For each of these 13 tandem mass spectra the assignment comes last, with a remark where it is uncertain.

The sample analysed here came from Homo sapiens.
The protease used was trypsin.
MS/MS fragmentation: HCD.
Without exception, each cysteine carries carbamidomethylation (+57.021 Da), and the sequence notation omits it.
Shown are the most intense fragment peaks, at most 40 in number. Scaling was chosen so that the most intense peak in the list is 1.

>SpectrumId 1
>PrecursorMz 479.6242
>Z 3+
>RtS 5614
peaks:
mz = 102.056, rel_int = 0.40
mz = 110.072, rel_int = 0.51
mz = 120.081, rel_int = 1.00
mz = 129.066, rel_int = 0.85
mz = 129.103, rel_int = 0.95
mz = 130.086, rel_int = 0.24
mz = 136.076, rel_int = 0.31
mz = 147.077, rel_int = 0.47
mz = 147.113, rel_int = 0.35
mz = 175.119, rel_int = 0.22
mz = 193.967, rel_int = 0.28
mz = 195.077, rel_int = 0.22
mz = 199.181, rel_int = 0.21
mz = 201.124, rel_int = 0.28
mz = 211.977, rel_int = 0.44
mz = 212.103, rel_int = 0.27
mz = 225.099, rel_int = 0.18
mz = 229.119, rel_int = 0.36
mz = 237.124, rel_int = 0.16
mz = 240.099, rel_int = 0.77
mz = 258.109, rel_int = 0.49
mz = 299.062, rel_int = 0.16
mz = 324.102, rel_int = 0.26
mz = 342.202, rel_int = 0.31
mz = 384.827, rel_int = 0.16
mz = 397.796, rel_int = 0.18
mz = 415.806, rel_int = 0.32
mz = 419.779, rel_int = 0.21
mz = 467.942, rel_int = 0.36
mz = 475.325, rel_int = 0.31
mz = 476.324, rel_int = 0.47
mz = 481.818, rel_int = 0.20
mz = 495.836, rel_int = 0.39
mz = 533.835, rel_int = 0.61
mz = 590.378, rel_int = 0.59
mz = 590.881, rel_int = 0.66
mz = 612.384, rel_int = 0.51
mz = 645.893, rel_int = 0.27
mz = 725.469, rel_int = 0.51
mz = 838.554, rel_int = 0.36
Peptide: [+42.0106]-SQLDIIIHSLKK
Reliability: 99%
Competing matches: nothing close
PTMs: acetylation on the N-terminus
Monoisotopic mass: 1435.8399 Da
Bonds covered: 8 of 11
Annotation: {"102.06": "a1", "110.07": "imm. H", "129.10": "y1-H2O", "130.09": "y1-NH3", "147.11": "y1", "201.12": "internal SL", "225.10": "internal HS", "229.12": "internal LD", "240.10": "b2-H2O", "258.11": "b2", "342.20": "internal LDI", "419.78": "y7++", "475.33": "y4", "476.32": "y8++", "533.84": "y9++", "590.38": "y10++", "590.88": "y10++ 13C", "612.38": "y5", "645.89": "y11-NH3++", "725.47": "y6", "838.55": "y7"}

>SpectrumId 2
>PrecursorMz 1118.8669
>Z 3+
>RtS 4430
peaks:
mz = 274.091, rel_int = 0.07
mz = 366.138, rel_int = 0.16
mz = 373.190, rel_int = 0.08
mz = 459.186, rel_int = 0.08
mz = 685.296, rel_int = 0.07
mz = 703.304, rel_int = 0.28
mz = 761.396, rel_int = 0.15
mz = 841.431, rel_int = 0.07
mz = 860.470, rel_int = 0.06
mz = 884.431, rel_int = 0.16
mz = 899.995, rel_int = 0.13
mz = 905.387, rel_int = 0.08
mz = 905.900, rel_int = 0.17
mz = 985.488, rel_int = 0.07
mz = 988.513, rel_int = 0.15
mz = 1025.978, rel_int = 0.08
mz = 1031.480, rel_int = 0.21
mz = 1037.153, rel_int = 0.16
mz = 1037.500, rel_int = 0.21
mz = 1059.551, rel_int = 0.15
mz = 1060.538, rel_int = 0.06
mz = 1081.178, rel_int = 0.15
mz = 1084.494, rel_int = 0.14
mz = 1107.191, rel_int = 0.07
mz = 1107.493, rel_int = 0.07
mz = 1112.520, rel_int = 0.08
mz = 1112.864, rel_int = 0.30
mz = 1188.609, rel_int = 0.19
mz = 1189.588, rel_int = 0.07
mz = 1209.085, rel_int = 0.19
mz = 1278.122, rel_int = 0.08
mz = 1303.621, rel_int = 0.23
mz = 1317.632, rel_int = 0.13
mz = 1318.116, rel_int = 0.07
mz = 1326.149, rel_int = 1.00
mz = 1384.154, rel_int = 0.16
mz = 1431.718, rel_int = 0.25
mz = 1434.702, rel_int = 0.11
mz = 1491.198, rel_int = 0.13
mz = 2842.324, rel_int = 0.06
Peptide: IMQNTDPHSQEYVEHLKDEAQVCAIIER picked at isotope +1
Reliability: 90%
Competing matches: nothing close
PTMs: only the fixed ones
Monoisotopic mass: 3352.5816 Da
Bonds covered: 13 of 27
Annotation: {"373.19": "b3", "685.30": "b6-H2O", "703.30": "b6", "761.40": "y6", "841.43": "y14++", "860.47": "y7", "905.39": "b15++", "988.51": "y8", "1025.98": "b17++", "1037.15": "y26+++", "1059.55": "y9", "1112.52": "parent-H2O+++", "1112.86": "parent-NH3+++", "1188.61": "y10", "1209.09": "y20++", "1303.62": "y11", "1317.63": "y22-NH3++", "1326.15": "y22++", "1431.72": "y12", "1491.20": "y25++"}

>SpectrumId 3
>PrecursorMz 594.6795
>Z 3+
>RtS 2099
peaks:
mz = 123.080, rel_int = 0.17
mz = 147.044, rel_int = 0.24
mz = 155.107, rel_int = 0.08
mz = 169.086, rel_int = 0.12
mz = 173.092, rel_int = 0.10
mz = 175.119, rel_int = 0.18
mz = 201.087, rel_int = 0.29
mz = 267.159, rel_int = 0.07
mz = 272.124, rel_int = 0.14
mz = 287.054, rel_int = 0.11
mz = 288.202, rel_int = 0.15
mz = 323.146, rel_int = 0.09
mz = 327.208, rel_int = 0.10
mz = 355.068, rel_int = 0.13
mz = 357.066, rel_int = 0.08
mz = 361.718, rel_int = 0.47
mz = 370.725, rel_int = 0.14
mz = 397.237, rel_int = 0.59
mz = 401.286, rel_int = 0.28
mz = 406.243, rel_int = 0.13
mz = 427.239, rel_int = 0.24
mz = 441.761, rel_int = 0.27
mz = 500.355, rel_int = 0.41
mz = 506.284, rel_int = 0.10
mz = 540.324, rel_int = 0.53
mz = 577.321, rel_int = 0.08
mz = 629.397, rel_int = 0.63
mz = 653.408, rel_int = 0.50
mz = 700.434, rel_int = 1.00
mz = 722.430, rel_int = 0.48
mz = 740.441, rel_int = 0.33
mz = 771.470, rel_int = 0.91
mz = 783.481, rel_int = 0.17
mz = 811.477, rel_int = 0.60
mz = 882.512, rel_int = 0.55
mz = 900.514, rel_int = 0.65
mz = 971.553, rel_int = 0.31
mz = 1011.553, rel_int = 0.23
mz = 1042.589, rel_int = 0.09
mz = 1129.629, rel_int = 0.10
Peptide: [+43.0058]-RQVLLSAAEAAEVILR
Reliability: 99%
Competing matches: nothing close
PTMs: carbamylation on the N-terminus
Monoisotopic mass: 1781.0159 Da
Bonds covered: 13 of 15
Annotation: {"173.09": "internal AE-CO", "175.12": "y1", "201.09": "internal AE", "272.12": "internal AAE", "288.20": "y2", "327.21": "b5++", "361.72": "b6-H2O++", "370.73": "b6++", "397.24": "b7-H2O++", "401.29": "y3", "406.24": "b7++", "427.24": "b3", "441.76": "b8++", "500.36": "y4", "506.28": "b9++", "540.32": "b4", "577.32": "b11++", "629.40": "y5", "653.41": "b5", "700.43": "y6", "722.43": "b6-H2O", "740.44": "b6", "771.47": "y7", "783.48": "a7", "811.48": "b7", "882.51": "b8", "900.51": "y8", "971.55": "y9", "1011.55": "b9", "1042.59": "y10", "1129.63": "y11"}

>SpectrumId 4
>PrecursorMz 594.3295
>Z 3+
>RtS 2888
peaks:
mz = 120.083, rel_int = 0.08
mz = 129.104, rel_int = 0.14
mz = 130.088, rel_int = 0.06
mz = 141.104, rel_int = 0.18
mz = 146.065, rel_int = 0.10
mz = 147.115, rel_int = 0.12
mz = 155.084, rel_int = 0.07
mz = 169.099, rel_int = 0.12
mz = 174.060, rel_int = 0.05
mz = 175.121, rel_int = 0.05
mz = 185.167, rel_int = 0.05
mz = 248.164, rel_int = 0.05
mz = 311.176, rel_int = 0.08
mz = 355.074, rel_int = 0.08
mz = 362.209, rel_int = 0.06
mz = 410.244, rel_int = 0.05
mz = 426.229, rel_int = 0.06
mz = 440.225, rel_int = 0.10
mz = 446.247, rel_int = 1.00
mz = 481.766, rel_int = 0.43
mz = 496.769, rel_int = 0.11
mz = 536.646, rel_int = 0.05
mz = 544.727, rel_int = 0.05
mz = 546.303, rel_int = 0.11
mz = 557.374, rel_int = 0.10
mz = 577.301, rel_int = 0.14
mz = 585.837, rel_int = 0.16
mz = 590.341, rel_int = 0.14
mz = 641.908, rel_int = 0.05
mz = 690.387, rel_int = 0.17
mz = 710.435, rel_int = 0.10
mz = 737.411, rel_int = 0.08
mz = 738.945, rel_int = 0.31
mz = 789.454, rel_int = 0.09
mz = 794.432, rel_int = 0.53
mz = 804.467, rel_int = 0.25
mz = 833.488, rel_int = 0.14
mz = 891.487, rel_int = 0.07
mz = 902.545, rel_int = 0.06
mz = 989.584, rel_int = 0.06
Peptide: [+42.0106]-MALHVPKAPGFAQMLK
Reliability: 90%
Competing matches: nothing close
PTMs: acetylation on the N-terminus
Monoisotopic mass: 1779.9528 Da
Bonds covered: 7 of 15
Annotation: {"120.08": "imm. F", "129.10": "y1-H2O", "130.09": "y1-NH3", "141.10": "internal AP-CO", "146.07": "a1", "147.12": "y1", "155.08": "internal PG", "169.10": "internal AP", "174.06": "b1", "446.25": "y8++", "481.77": "y9++", "536.65": "y15+++", "590.34": "y5", "737.41": "y6", "794.43": "y7", "804.47": "y15++", "891.49": "y8"}

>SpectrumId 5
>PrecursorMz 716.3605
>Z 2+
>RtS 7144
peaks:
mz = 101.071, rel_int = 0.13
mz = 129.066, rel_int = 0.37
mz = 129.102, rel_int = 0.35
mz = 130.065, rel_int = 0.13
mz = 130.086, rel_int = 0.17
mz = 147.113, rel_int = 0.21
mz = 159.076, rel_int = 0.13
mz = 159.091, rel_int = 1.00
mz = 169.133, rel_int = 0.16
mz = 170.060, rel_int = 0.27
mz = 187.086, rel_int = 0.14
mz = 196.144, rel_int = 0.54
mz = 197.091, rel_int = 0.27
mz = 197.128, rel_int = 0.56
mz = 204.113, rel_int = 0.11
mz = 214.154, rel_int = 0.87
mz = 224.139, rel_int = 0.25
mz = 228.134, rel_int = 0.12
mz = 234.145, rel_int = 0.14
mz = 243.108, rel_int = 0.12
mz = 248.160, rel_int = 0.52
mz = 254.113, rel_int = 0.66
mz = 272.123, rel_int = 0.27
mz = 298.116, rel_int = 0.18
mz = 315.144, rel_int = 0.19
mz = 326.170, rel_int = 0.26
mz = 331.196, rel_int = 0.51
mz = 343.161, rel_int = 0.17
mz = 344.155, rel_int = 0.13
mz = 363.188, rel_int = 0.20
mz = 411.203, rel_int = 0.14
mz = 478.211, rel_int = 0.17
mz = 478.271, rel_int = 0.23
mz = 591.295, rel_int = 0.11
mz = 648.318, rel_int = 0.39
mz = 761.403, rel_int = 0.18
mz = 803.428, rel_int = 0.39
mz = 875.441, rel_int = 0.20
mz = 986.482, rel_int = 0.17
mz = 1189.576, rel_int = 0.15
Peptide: QIWQ[+0.9840]NLGLDDTK
Reliability: 40%
Competing matches: Q[+0.9840]IWQNLGLDDTK (confidence 30%); QIWQNLGLDDTK picked at isotope +1 (confidence 30%)
Annotation (top candidate): {"101.07": "a1", "129.10": "y1-H2O", "130.09": "y1-NH3", "147.11": "y1", "159.09": "imm. W", "214.15": "a2", "224.14": "b2-H2O", "228.13": "internal NL", "248.16": "y2", "363.19": "y3", "411.20": "b3-NH3", "478.21": "y4", "591.30": "y5", "648.32": "y6", "761.40": "y7", "875.44": "y8", "986.48": "y9-H2O"}

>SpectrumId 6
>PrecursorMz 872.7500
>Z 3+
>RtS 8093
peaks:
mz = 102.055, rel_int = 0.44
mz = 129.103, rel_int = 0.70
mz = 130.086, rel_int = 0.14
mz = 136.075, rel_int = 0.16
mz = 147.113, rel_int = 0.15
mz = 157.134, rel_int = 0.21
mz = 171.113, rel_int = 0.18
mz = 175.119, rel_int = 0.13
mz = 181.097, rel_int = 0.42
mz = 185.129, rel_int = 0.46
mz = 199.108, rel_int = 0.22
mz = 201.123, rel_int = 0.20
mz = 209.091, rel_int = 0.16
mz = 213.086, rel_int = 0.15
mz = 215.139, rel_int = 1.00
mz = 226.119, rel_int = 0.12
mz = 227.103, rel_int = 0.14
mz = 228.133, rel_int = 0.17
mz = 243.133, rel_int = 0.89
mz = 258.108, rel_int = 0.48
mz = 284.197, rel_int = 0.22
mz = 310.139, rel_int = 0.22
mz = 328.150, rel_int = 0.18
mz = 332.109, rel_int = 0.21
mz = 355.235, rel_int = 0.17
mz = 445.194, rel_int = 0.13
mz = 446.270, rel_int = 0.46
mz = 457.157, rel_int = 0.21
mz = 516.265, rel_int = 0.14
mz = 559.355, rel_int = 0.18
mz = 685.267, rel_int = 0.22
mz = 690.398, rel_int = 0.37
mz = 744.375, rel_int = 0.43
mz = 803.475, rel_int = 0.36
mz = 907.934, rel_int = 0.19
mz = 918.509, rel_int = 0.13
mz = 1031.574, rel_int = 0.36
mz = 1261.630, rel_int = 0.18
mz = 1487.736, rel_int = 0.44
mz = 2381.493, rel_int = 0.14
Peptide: IESDVQEPTEPEDDLDIMLGNKK picked at isotope +1
Reliability: 85%
Competing matches: IESDVQ[+0.9840]EPTEPEDDLDIMLGNKK (confidence 5%)
PTMs: none
Monoisotopic mass: 2614.2320 Da
Bonds covered: 12 of 22
Annotation (top candidate): {"102.06": "imm. E", "129.10": "y1-H2O", "130.09": "y1-NH3", "147.11": "y1", "171.11": "internal LG", "181.10": "internal PT-H2O", "199.11": "internal PT", "209.09": "internal EP-H2O", "215.14": "a2", "227.10": "internal EP", "228.13": "internal VQ", "243.13": "b2", "258.11": "internal QE", "310.14": "internal EPT-H2O", "328.15": "internal EPT", "332.11": "internal ESD", "445.19": "b4", "446.27": "y4", "457.16": "internal PEDD", "559.36": "y5", "685.27": "internal PEDDLD", "690.40": "y6", "744.38": "y13++", "803.48": "y7", "907.93": "y16++", "918.51": "y8", "1031.57": "y9", "1261.63": "y11", "1487.74": "y13"}

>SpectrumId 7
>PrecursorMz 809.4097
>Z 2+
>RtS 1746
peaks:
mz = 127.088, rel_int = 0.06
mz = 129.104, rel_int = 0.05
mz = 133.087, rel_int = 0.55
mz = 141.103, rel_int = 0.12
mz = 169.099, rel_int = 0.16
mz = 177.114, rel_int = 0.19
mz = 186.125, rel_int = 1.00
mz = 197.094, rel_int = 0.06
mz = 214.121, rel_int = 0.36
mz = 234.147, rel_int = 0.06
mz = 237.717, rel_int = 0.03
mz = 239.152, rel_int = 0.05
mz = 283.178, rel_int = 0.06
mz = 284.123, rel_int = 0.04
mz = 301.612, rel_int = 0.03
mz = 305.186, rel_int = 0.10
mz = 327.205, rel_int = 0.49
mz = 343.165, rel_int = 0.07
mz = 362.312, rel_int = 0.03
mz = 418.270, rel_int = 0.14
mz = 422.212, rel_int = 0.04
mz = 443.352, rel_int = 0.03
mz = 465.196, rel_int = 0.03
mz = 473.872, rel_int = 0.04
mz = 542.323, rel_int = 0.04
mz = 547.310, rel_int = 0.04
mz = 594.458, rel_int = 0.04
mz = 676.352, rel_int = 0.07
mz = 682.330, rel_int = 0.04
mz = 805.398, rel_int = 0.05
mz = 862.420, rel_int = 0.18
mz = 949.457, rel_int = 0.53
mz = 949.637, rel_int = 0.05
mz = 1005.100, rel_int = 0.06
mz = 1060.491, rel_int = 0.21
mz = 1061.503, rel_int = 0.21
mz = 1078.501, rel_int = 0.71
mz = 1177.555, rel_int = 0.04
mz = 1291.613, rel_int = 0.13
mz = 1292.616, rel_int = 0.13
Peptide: [+42.0106]-KRNVESGEEELASK
Reliability: 90%
Competing matches: nothing close
PTMs: acetylation on the N-terminus
Monoisotopic mass: 1616.8006 Da
Bonds covered: 11 of 13
Annotation: {"129.10": "y1-H2O", "234.15": "y2", "305.19": "y3", "343.17": "internal NVE", "418.27": "y4", "547.31": "y5", "676.35": "y6", "805.40": "y7", "862.42": "y8", "949.46": "y9", "1060.49": "y10-H2O", "1061.50": "y10-H2O 13C", "1078.50": "y10", "1177.56": "y11", "1291.61": "y12", "1292.62": "y12 13C"}

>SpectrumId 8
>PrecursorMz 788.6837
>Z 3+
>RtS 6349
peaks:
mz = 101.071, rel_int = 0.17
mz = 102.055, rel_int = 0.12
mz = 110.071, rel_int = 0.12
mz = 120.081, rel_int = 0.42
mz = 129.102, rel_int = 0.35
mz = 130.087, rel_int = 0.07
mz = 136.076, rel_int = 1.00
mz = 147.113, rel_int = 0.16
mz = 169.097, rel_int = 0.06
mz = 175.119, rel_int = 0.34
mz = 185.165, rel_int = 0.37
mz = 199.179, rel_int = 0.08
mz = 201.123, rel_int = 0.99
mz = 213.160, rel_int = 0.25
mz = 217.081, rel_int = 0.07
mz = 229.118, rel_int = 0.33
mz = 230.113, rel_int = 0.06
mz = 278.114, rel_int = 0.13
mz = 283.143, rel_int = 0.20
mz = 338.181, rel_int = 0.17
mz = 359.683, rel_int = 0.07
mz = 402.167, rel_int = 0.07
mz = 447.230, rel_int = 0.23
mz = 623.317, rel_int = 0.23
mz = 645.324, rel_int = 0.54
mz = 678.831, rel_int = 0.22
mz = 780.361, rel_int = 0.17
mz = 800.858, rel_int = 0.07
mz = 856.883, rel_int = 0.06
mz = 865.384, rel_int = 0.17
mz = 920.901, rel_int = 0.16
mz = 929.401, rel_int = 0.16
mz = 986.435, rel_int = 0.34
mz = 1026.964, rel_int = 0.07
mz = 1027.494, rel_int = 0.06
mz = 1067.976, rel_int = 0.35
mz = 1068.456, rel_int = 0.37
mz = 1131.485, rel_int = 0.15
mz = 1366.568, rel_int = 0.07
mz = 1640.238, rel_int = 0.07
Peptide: DIYNQEEDLRFDSDVGEYR picked at isotope +1
Reliability: 75%
Competing matches: DIYN[+0.9840]QEEDLRFDSDVGEYR (confidence 15%)
Annotation (top candidate): {"101.07": "imm. Q", "102.06": "imm. E", "120.08": "imm. F", "136.08": "imm. Y", "175.12": "y1", "201.12": "a2", "229.12": "b2", "278.11": "internal YN", "338.18": "y2", "623.32": "y5", "678.83": "y11++", "800.86": "y13++", "865.38": "y14++", "920.90": "y15-NH3++", "986.44": "y16++", "1067.98": "y17++"}

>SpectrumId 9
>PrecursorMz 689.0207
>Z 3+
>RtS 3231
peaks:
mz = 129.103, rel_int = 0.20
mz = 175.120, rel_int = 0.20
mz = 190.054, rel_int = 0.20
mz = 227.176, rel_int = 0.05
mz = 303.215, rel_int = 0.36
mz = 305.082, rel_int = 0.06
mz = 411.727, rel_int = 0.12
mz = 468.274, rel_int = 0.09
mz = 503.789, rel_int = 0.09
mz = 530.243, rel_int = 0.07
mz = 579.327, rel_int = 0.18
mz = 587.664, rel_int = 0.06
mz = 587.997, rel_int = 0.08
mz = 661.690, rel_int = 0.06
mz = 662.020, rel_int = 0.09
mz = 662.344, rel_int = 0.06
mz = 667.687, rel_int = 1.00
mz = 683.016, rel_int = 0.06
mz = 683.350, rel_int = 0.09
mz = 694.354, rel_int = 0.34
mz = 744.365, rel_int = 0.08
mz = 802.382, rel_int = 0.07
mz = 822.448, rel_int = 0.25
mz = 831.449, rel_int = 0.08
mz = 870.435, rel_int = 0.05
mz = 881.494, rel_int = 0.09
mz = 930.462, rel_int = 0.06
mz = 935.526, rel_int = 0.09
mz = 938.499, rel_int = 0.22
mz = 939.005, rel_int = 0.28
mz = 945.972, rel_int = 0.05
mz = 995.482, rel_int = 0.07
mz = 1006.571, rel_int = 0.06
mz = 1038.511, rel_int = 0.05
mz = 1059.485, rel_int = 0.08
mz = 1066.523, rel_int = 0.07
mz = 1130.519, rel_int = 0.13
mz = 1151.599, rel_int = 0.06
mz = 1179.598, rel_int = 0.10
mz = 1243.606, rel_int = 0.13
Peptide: [+42.0106]-M[+15.9949]DVERLQEALKDFEKR
Reliability: 99%
Competing matches: nothing close
PTMs: acetylation on the N-terminus and oxidation on M1
Monoisotopic mass: 2064.0310 Da
Bonds covered: 11 of 15
Annotation: {"175.12": "y1", "190.05": "b1", "303.22": "y2", "305.08": "b2", "411.73": "y6++", "468.27": "y7++", "503.79": "y8++", "530.24": "b8++", "579.33": "y4", "587.66": "y14+++", "588.00": "y14+++ 13C", "667.69": "parent-CH4SO+++", "683.02": "parent-H2O+++", "683.35": "parent-NH3+++", "694.35": "y5", "802.38": "b6", "822.45": "y6", "831.45": "y13++", "935.53": "y7", "938.50": "y15++", "939.01": "y15++ 13C", "945.97": "b15++", "995.48": "b8-CH4SO", "1006.57": "y8", "1059.49": "b8", "1066.52": "b9-CH4SO", "1130.52": "b9", "1179.60": "b10-CH4SO", "1243.61": "b10"}

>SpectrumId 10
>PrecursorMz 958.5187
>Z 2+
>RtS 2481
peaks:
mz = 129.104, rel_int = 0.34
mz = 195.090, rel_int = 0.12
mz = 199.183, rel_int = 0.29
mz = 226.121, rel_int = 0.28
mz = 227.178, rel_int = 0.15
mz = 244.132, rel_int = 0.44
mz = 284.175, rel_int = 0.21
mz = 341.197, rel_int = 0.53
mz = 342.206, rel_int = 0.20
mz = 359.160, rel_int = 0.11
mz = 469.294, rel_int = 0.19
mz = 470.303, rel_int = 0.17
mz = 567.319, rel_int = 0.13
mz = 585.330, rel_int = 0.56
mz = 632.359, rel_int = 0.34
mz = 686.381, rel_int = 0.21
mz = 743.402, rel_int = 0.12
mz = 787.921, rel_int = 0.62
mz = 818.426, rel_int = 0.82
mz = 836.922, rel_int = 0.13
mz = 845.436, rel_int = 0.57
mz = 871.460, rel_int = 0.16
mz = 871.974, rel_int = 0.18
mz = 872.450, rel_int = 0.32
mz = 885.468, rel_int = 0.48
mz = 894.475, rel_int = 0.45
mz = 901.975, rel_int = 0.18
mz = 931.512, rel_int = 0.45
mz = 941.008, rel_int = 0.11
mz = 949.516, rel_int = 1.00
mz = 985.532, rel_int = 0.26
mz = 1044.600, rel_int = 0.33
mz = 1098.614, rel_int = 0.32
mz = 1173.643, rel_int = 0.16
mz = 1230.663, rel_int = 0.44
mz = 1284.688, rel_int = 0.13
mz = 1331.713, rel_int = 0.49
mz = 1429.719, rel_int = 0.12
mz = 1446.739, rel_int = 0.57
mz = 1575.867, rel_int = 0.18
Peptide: LLDKDTGELLGEYKGHK
Reliability: 99%
Competing matches: nothing close
PTMs: none
Monoisotopic mass: 1915.0051 Da
Bonds covered: 15 of 16
Annotation: {"129.10": "y1-H2O", "195.09": "internal GH", "199.18": "a2", "227.18": "b2", "244.13": "internal DK", "284.18": "y2", "341.20": "y3", "342.21": "b3", "359.16": "internal DKD", "469.29": "y4", "470.30": "b4", "567.32": "b5-H2O", "585.33": "b5", "632.36": "y5", "686.38": "b6", "743.40": "b7", "787.92": "y14++", "818.43": "y7", "836.92": "y15-NH3++", "845.44": "y15++", "872.45": "b8", "885.47": "b16++", "901.98": "y16++", "931.51": "y8", "949.52": "parent-H2O++", "985.53": "b9", "1044.60": "y9", "1098.61": "b10", "1173.64": "y10", "1230.66": "y11", "1284.69": "b12", "1331.71": "y12", "1446.74": "y13"}

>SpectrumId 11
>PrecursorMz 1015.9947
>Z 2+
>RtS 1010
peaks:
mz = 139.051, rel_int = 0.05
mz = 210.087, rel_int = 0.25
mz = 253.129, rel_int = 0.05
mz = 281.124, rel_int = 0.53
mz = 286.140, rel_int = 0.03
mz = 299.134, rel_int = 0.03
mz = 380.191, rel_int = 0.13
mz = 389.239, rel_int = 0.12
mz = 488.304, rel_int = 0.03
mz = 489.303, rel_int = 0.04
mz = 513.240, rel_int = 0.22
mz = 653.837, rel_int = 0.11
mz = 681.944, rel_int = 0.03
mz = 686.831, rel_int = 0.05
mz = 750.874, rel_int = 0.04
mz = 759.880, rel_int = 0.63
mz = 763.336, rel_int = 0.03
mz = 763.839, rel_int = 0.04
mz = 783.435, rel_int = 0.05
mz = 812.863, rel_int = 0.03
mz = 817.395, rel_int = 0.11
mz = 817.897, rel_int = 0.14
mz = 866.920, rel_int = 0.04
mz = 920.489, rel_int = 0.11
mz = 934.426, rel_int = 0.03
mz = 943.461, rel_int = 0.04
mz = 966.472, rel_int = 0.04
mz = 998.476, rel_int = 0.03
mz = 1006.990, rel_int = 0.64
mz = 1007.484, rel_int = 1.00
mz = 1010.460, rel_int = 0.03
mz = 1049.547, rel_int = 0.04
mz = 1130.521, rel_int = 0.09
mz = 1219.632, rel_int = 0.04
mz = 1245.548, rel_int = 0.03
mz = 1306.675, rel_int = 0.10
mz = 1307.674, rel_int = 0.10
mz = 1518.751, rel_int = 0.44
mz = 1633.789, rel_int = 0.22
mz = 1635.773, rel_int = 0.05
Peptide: [+42.0106]-GGAAVDPDSGLEHSAHVLEK
Reliability: 99%
Competing matches: nothing close
PTMs: acetylation on the N-terminus
Monoisotopic mass: 2029.9705 Da
Bonds covered: 11 of 19
Annotation: {"139.05": "b2-H2O", "210.09": "b3-H2O", "281.12": "b4-H2O", "286.14": "internal AVD", "299.13": "b4", "380.19": "b5-H2O", "389.24": "y3", "488.30": "y4", "513.24": "b6", "653.84": "y12++", "750.87": "y14-H2O++", "759.88": "y14++", "763.34": "b16-H2O++", "763.84": "b16-H2O++ 13C", "783.44": "y7", "812.86": "b17-H2O++", "817.40": "y15++", "817.90": "y15++ 13C", "866.92": "y16++", "920.49": "y8", "966.47": "y19++", "1006.99": "parent-H2O++", "1007.48": "parent-NH3++", "1049.55": "y9", "1219.63": "y11", "1306.68": "y12", "1307.67": "y12 13C", "1518.75": "y14", "1633.79": "y15"}

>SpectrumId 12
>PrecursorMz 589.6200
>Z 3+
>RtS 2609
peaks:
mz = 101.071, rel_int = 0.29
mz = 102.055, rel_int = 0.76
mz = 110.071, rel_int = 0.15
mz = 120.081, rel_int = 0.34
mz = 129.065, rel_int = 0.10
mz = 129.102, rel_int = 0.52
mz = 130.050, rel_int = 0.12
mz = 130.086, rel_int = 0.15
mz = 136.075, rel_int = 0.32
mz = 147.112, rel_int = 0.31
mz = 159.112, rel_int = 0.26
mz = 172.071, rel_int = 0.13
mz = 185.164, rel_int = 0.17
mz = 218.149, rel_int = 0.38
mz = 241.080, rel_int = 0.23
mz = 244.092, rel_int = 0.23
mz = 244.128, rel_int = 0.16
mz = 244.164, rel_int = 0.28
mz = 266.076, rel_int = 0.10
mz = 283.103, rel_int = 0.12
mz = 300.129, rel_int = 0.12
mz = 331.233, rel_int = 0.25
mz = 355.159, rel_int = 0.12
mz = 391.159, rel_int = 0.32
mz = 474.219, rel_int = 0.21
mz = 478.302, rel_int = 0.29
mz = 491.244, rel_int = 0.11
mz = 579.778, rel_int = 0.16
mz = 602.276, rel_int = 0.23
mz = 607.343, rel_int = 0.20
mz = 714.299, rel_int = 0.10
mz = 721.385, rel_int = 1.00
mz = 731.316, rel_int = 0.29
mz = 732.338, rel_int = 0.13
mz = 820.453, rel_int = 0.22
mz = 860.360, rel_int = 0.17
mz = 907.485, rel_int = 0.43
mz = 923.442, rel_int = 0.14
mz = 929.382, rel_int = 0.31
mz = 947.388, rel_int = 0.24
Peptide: KDTEQEESVNEFLAK
Reliability: 99%
Competing matches: nothing close
PTMs: none
Monoisotopic mass: 1765.8370 Da
Bonds covered: 12 of 14
Annotation: {"101.07": "imm. Q", "102.06": "imm. E", "120.08": "imm. F", "129.10": "y1-H2O", "130.09": "y1-NH3", "147.11": "y1", "218.15": "y2", "244.09": "internal NE", "244.13": "b2", "331.23": "y3", "391.16": "internal NEF", "474.22": "b4", "478.30": "y4", "602.28": "b5", "607.34": "y5", "721.39": "y6", "731.32": "b6", "820.45": "y7", "860.36": "b7", "907.49": "y8", "929.38": "b8-H2O", "947.39": "b8"}

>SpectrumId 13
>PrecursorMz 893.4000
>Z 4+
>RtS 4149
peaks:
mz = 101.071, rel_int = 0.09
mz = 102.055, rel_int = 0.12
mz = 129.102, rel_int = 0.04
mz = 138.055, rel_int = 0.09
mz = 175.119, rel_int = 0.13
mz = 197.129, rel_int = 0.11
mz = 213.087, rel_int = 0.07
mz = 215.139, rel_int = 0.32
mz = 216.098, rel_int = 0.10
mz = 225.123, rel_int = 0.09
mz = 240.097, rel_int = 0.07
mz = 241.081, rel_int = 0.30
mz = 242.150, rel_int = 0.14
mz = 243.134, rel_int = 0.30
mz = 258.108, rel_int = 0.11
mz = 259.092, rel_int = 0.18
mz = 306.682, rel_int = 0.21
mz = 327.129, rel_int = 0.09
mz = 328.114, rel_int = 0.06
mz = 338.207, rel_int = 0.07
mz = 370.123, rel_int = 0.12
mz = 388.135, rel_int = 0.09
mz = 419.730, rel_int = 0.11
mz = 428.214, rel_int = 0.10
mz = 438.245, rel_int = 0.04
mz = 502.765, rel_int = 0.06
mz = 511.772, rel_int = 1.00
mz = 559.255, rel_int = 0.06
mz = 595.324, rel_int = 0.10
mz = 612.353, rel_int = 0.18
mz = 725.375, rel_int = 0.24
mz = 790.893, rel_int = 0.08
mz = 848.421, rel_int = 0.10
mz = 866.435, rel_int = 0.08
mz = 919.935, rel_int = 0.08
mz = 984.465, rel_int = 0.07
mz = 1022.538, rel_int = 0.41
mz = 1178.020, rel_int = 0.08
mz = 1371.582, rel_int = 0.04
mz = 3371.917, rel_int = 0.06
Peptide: ELLQESQEEEEEEEEEMPSKDPSPEPPSRR picked at isotope +1
Reliability: 90%
Competing matches: nothing close
PTMs: none
Monoisotopic mass: 3568.5635 Da
Bonds covered: 11 of 29
Annotation: {"101.07": "imm. Q", "102.06": "a1", "175.12": "y1", "213.09": "internal DP", "215.14": "a2", "216.10": "internal SQ", "225.12": "b2-H2O", "240.10": "internal QE-H2O", "241.08": "internal EE-H2O", "242.15": "internal LQ", "243.13": "b2", "258.11": "internal QE", "259.09": "internal EE", "306.68": "y5++", "338.21": "b3-H2O", "370.12": "internal EEE-H2O", "388.14": "internal EEE", "419.73": "y7++", "428.21": "internal PSKD", "438.25": "internal PPSR", "502.77": "y9-H2O++", "511.77": "y9++", "595.32": "y5-NH3", "612.35": "y5", "725.38": "y13++", "790.89": "y14++", "919.94": "y16++", "984.47": "y17++", "1022.54": "y9", "1178.02": "y20++", "1371.58": "y23++"}